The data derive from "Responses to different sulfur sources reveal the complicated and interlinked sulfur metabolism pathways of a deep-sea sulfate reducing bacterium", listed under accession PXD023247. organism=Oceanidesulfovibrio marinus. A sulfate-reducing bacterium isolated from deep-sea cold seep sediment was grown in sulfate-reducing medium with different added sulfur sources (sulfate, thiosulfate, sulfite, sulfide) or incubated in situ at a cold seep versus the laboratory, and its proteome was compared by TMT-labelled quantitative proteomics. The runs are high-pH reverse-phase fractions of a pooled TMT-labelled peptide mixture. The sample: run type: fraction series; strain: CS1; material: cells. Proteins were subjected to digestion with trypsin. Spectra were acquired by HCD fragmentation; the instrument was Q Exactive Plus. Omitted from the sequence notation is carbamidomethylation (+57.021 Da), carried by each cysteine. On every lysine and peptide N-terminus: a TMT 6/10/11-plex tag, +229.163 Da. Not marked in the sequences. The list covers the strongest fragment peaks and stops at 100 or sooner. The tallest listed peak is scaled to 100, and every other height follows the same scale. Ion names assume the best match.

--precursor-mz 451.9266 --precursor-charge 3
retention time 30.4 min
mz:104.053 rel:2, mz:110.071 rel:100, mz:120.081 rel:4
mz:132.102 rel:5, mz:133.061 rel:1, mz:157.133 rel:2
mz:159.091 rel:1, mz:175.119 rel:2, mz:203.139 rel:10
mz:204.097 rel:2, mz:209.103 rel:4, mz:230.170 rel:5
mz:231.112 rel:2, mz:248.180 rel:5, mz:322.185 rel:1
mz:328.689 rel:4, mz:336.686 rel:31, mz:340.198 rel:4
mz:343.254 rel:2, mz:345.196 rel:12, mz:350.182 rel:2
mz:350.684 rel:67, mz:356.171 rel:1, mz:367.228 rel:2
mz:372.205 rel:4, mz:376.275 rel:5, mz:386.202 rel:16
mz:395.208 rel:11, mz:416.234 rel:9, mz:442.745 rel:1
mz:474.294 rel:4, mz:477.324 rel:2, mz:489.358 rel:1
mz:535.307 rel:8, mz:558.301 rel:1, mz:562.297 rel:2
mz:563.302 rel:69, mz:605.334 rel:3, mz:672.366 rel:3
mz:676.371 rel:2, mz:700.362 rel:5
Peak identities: 376.275 = y1 +K; 477.324 = y2 +T; 343.254 = b1 +L; 474.294 = b2 +M; 605.334 = b3 +M; 676.371 = b4 +A; 104.053 = imm(M); 230.170 = intact tag
Best match: LMMASNTK (0.90)
Mods: only the fixed ones | Chemical formula: C52[13C]8H106N12[15N]2O16S2 | Precursor mass error: +1.3 ppm | Cleavages seen: 6 of 7 | Source protein: C4-type zinc ribbon domain-containing protein (DQK91_07110, A0A6P1ZM74) | Residues: 84-91 | Organism: Oceanidesulfovibrio marinus